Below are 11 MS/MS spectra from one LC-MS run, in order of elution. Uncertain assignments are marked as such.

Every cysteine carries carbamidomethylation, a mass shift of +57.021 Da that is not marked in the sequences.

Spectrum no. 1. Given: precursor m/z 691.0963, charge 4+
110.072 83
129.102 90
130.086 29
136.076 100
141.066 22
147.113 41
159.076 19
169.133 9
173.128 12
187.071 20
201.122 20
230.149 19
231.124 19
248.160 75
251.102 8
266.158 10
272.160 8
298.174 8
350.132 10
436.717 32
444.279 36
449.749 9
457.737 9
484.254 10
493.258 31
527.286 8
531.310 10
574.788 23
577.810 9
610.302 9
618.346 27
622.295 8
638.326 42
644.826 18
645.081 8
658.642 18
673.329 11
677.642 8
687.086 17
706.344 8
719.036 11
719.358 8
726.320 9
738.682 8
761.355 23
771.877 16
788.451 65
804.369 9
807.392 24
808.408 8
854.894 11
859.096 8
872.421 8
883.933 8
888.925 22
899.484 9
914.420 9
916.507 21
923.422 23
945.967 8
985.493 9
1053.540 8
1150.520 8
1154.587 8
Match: no peptide assigned

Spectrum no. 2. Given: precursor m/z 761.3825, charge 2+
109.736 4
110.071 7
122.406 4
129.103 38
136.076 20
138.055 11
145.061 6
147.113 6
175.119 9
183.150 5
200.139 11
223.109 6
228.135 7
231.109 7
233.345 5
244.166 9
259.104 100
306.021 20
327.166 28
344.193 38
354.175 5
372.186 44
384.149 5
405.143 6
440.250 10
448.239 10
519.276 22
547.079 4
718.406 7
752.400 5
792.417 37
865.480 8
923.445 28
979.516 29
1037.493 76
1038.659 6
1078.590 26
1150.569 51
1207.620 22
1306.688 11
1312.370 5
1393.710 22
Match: SGNIINMSSVAS[+27.9949]SVK
Reliability: low, 45%
Other possibilities: SGNIINMSSVASS[+27.9949]VK [low, 45%]
Same sequence; the site is what is uncertain.
Peak assignments for the first candidate:
y1-H2O 129.103
b2 145.061
y1 147.113
internal-NI-CO 200.139
internal-NI 228.135
a3 231.109
b3 259.104
a4 344.193
b4-H2O 354.175
b4 372.186
y4 448.239
y5 519.276
y8 792.417
y9 923.445
y10 1037.493
y11 1150.569

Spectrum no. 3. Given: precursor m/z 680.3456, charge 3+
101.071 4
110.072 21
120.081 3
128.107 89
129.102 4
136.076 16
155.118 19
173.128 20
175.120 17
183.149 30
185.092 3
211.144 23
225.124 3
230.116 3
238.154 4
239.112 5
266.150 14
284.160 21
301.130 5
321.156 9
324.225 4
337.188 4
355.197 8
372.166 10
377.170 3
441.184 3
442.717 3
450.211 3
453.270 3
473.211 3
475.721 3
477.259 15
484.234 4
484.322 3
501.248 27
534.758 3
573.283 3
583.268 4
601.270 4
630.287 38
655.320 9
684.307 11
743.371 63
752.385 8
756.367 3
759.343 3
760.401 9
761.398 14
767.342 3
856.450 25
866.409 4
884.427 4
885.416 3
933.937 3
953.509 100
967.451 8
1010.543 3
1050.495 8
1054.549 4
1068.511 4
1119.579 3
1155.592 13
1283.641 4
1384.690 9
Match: [+42.0106]-LQAYHTQTTPLIEYYR
Reliability: high, 85%
Peak assignments:
immonium Q 101.071
immonium H 110.072
a1 128.107
immonium Y 136.076
y1 175.120
internal-PL-CO 183.149
internal-PL 211.144
internal-TQ 230.116
internal-HT 239.112
b2-H2O 266.150
b2 284.160
internal-YH 301.130
y2-NH3 321.156
b3-H2O 337.188
b3 355.197
internal-AYH 372.166
b7²⁺ 442.717
internal-PLIE 453.270
internal-AYHT 473.211
y7²⁺ 477.259
b8-H2O²⁺ 484.234
y3 501.248
b9-H2O²⁺ 534.758
y4 630.287
b5 655.320
y5 743.371
y12-H2O²⁺ 752.385
b6 756.367
y12²⁺ 761.398
y6 856.450
b7-H2O 866.409
b7 884.427
y7 953.509
b8-H2O 967.451
y8 1054.549
b9-H2O 1068.511
y9 1155.592
y11 1384.690

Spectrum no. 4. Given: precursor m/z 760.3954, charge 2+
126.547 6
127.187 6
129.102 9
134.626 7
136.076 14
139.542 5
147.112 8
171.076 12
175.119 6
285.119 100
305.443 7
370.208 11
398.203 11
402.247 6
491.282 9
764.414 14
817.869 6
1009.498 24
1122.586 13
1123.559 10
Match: [+26.0157]-SGNIINMSSVASSVK
Reliability: high, 85%
Peak assignments:
y1-H2O 129.102
y1 147.112
b2 171.076
b3 285.119
a4 370.208
b4 398.203
y5 491.282
y8 764.414
y10 1009.498
y11 1122.586

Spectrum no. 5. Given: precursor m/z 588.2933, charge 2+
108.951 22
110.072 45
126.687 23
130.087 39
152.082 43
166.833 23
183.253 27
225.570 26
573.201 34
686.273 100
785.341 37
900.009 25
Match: [+42.0106]-HDDYLVMLK
Reliability: very low, 30%
Peak assignments:
immonium H 110.072
y1-NH3 130.087
a1 152.082
b4 573.201
b5 686.273
b6 785.341

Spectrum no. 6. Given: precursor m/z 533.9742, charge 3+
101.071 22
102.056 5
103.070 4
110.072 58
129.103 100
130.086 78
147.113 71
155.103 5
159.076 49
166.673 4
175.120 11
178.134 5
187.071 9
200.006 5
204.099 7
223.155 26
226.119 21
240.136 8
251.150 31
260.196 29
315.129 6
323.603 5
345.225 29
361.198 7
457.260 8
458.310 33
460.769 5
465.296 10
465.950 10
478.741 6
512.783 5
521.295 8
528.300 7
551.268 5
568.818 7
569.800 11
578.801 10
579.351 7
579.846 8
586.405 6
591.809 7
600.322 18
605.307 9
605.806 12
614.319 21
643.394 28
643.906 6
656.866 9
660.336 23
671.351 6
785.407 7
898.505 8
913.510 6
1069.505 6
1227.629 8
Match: N[+0.9840]AQKIDREISAILK
Reliability: high, 95%
Peak assignments:
immonium Q 101.071
immonium E 102.056
y1-H2O 129.103
y1-NH3 130.086
y1 147.113
a2 159.076
b2 187.071
y2 260.196
b3 315.129
y8²⁺ 465.296
b8²⁺ 478.741
parent-NH3³⁺ 528.300
b10-H2O²⁺ 569.800
b10²⁺ 578.801
y10²⁺ 579.351
b11-H2O²⁺ 605.307
b11-NH3²⁺ 605.806
b11²⁺ 614.319
y11²⁺ 643.394
b11 1227.629

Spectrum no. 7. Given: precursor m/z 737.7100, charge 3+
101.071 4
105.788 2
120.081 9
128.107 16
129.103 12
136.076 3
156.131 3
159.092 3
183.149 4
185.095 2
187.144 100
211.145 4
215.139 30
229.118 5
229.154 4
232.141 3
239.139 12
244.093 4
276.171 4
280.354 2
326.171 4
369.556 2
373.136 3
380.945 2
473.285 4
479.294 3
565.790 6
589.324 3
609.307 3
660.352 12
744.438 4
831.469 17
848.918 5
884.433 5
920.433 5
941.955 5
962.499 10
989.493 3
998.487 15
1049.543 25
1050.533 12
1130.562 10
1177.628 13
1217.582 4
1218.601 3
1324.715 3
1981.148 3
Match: TILDANEEFKSMSGTIQLGR at M+1
Reliability: very high, 99%
Peak assignments:
immonium Q 101.071
immonium F 120.081
a2 187.144
b2 215.139
internal-LD 229.118
y2 232.141
internal-NE 244.093
internal-FK 276.171
internal-NEE 373.136
y4 473.285
y11²⁺ 589.324
y7 744.438
y8 831.469
y15²⁺ 848.918
y16²⁺ 884.433
y17²⁺ 941.955
y9 962.499
y18-H2O²⁺ 989.493
y18²⁺ 998.487
y10 1049.543
y11 1177.628
y12 1324.715

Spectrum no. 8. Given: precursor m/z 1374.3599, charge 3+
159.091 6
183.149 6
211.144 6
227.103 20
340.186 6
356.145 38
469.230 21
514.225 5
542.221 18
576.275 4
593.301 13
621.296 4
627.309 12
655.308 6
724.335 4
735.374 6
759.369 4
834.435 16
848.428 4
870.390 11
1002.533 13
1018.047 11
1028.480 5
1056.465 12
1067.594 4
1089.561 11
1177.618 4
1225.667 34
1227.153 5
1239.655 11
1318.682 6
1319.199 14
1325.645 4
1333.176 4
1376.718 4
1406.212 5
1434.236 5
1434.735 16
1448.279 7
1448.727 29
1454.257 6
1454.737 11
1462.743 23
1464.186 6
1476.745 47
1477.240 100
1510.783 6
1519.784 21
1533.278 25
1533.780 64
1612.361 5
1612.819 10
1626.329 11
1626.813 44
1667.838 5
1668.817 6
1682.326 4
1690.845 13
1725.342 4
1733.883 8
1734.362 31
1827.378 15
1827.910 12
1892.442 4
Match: LPEEWSQWLGGS[+27.9949]SWPGYVRPLPPAAIESPAVAAPAYSR
Reliability: very low, 15%
Other possibilities: LPEEWSQWLGGSS[+27.9949]WPGYVRPLPPAAIESPAVAAPAYSR [very low, 15%]
Same sequence; the site is what is uncertain.
Peak assignments for the first candidate:
immonium W 159.091
a2 183.149
b2 211.144
b3 340.186
internal-PEE 356.145
b4 469.230
internal-PEEW 542.221
y5-NH3 576.275
y5 593.301
a5 627.309
b5 655.308
b6-H2O 724.335
y7 735.374
y8 834.435
b7 870.390
y10 1002.533
a8 1028.480
b8 1056.465
y11 1089.561
y24²⁺ 1225.667
y25²⁺ 1318.682
y29²⁺ 1476.745
y29²⁺ 13C 1477.240
y30²⁺ 1533.278
y30²⁺ 13C 1533.780
y31²⁺ 1626.329
y33-NH3²⁺ 1725.342
y33²⁺ 1733.883

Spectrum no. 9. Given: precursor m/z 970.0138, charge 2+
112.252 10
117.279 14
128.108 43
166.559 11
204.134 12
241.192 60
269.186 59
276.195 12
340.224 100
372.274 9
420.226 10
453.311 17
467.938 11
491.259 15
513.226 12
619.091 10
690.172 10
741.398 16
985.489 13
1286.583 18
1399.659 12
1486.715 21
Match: [+42.0106]-LIALSIDSVEDHLAWSK
Reliability: high, 85%
Peak assignments:
a1 128.108
a2 241.192
b2 269.186
b3 340.224
y3 420.226
b4 453.311
y4 491.259
y6 741.398
y8 985.489
y11 1286.583
y12 1399.659
y13 1486.715

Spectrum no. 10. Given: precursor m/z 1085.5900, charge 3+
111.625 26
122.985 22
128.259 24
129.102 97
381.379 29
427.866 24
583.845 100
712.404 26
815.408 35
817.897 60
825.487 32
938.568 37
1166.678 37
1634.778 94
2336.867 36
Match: KALEAAQIIIDVLQLPMSKEELVEESQTK at M+1
Reliability: low, 55%
Other possibilities: KALEAAQIIIDVLQ[+0.9840]LPMSKEELVEESQTK [very low, 5%]
Deamidation and a 13C precursor both add about 1 Da.
Peak assignments for the first candidate:
y1-H2O 129.102
b11²⁺ 583.845
b7 712.404
y14²⁺ 817.897
b8 825.487
b9 938.568
b11 1166.678
y14 1634.778

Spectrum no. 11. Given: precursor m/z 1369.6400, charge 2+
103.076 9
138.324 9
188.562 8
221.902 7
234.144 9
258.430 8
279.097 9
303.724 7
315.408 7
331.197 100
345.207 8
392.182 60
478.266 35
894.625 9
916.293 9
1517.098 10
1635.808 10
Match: YIDYLM[+15.9949]TWVQDQLDDETLFPSK at M+2
Reliability: low, 40%
Other possibilities: YIDYLMTW[+15.9949]VQDQLDDETLFPSK at M+2 [very low, 5%]
Same sequence; the site is what is uncertain.
Peak assignments for the first candidate:
y2 234.144
internal-DY 279.097
y3 331.197
b3 392.182
y4 478.266

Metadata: Organism: Homo sapiens. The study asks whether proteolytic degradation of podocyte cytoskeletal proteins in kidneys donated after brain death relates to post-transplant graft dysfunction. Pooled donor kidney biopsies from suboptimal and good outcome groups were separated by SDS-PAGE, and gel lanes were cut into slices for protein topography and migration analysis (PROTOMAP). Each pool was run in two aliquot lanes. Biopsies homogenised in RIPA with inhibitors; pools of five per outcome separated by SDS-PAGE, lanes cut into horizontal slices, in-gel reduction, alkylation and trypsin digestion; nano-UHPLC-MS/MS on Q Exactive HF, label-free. Sample conditions: run type: fraction series; material: kidney cortex biopsy, pooled; fraction: gel slice 19. The sample was digested using trypsin. The peptides were measured on Q Exactive HF.